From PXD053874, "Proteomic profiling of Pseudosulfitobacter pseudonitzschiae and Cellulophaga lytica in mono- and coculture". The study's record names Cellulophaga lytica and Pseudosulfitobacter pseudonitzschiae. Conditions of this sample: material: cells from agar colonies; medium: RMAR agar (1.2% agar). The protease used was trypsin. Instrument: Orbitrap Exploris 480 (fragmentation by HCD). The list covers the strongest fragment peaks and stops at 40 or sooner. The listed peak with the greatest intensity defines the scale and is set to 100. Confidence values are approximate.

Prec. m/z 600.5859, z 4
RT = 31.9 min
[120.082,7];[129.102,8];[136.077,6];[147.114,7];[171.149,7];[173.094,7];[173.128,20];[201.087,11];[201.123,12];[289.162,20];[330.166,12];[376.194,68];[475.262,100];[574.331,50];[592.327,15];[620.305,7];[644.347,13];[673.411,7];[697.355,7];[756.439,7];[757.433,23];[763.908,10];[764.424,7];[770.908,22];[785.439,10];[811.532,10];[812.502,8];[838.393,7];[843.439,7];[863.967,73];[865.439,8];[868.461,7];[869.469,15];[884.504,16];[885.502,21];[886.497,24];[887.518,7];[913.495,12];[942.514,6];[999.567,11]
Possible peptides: {"SIEIDKVVGKATIADADVVVSGGR": "highly likely"}
Modifications: none
Chemical formula: C103H179N29O36
Calculated mass: 2398.3068 Da
Matched intensity: 57%
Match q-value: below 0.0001
Source protein: Electron transfer flavoprotein alpha subunit (Celly_1954, F0RD75)
Precursor neutral mass: 2398.314 Da
Ions assigned: 289.16 y3; 376.19 y4; 475.26 y5; 574.33 y6; 201.12 b2; 330.17 b3; 785.44 b7; 884.50 b8; 863.97 b17^2; 913.50 b18^2; 173.13 a2; 173.09 AT internal